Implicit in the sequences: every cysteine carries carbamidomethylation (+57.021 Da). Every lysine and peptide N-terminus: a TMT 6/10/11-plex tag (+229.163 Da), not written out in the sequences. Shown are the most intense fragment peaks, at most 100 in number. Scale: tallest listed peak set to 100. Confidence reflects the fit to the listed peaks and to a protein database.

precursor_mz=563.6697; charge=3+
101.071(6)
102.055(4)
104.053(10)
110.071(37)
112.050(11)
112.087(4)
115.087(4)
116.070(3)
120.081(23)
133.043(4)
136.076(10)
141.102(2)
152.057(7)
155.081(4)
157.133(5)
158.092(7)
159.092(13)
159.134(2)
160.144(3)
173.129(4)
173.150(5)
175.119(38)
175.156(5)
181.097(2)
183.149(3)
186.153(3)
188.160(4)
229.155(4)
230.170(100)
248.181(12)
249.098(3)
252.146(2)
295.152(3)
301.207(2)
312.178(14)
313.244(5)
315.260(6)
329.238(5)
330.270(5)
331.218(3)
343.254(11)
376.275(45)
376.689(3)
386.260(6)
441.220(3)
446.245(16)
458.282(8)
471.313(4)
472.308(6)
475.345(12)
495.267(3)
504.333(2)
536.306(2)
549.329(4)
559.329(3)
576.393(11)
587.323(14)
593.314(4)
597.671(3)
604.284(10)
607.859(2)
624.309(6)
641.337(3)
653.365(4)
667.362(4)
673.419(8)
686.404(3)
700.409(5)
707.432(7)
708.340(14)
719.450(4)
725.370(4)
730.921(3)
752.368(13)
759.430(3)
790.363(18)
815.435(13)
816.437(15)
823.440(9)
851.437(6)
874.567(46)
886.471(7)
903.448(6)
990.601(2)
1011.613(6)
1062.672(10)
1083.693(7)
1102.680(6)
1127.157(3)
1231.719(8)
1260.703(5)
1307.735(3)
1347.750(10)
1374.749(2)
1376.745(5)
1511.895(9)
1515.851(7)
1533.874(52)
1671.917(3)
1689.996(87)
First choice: IDELDAIGTKR
How sure: probable
Other possibilities: IDEIDAIGTKR, outside chance
Mass alone cannot separate the I and L versions.
PTMs: only the fixed ones | Mass error: -0.1 ppm | Share of listed intensity explained: 29% | Backbone bonds with an ion: 7 of 10 | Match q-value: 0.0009 | Neutral mass: 1687.987 Da
Marked peaks for the leading candidate:
175.12: y1 +R
874.57: y6
1102.68: y8 +LD
1231.72: y9 +E
343.25: b1 +I
458.28: b2 +D
587.32: b3 +E
700.41: b4 +L
815.44: b5 +D
886.47: b6 +A
158.09: y1-NH3
673.42: y4-NH3
315.26: a1
559.33: a3
102.06: imm(E)
112.09: imm(R-NH3)
230.17: intact tag

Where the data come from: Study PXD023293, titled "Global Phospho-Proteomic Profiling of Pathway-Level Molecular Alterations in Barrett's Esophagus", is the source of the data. Sample origin: Homo sapiens. Recorded for this sample: material: esophageal biopsy; multiplexed: Barrett's esophagus, paired adjacent normal and non-Barrett's control biopsies. enzyme=trypsin. The data come from Q Exactive HF-X. Note that fragments of known charge are reported as if singly charged.